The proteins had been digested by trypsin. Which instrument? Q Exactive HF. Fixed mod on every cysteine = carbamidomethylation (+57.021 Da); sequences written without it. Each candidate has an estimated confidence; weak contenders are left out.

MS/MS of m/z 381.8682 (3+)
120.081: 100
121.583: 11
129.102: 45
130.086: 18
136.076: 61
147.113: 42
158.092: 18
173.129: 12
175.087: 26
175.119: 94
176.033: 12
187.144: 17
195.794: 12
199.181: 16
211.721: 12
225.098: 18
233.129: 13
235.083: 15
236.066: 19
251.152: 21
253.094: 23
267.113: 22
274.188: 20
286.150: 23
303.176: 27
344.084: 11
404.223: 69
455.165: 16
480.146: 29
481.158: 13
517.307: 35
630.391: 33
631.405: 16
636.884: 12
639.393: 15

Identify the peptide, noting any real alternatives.
NFDHLLTQR
P(correct): 0.99

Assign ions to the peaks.
120.081 = immonium F, 158.092 = y1-NH3, 175.119 = y1, 225.098 = internal DH-CO, 253.094 = internal DH, 286.150 = y2-NH3, 303.176 = y2, 404.223 = y3, 517.307 = y4, 630.391 = y5

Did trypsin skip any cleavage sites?
None were missed.